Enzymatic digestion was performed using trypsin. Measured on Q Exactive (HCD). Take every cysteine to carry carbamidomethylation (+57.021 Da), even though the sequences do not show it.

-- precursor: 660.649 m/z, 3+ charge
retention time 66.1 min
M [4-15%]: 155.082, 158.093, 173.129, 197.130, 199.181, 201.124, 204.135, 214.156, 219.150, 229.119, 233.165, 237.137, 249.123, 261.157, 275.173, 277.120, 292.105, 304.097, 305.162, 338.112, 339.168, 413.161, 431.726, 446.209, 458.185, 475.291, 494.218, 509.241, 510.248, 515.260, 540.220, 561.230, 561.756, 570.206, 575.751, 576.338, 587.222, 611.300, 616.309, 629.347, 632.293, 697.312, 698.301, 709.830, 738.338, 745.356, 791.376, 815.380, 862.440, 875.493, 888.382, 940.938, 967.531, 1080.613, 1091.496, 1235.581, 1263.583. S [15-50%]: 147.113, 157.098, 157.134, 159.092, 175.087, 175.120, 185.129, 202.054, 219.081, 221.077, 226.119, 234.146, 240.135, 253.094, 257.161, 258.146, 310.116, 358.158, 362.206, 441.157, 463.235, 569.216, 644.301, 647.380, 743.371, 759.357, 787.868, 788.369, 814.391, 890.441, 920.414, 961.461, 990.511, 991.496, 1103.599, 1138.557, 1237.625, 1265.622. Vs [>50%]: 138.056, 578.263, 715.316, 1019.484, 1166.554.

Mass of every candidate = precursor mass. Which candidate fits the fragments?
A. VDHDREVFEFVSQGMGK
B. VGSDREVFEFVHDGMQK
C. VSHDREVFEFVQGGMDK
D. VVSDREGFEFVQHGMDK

VGSDREVFEFVHDGMQK, option B.

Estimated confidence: 99%
Fragment annotation: 147.113 -> y(1); 275.173 -> y(2); 463.235 -> y(4); 578.263 -> y(5); 715.316 -> y(6); 814.391 -> y(7); 961.461 -> y(8); 940.938 -> y(16)²⁺; 157.098 -> b(2); 515.260 -> b(5); 644.301 -> b(6); 743.371 -> b(7); 890.441 -> b(8); 1019.484 -> b(9); 510.248 -> b(9)²⁺; 1166.554 -> b(10); 1265.622 -> b(11); 759.357 -> b(13)²⁺; 787.868 -> b(14)²⁺; 257.161 -> y(2)-H2O; 258.146 -> y(2)-NH3; 446.209 -> y(4)-NH3; 561.230 -> y(5)-NH3; 697.312 -> y(6)-H2O; 698.301 -> y(6)-NH3; 226.119 -> b(3)-H2O; 616.309 -> a(6); 862.440 -> a(8); 1138.557 -> a(10); 1237.625 -> a(11); 201.124 -> int. EV-CO; 229.119 -> int. EV; 237.137 -> int. VH; 249.123 -> int. FE-CO; 253.094 -> int. HD; 277.120 -> int. FE; 304.097 -> int. DGM; 310.116 -> int. HDG; 441.157 -> int. HDGM; 788.369 -> b(14)²⁺+i
Further peaks fit a co-eluting peptide: AM(ox)LDDIATLTGGK [z=2] - 204.135 -> y(2); 219.081 -> b(2); 261.157 -> y(3); 362.206 -> y(4); 475.291 -> y(5); 576.338 -> y(6); 647.380 -> y(7); 875.493 -> y(9); 990.511 -> y(10); 1103.599 -> y(11)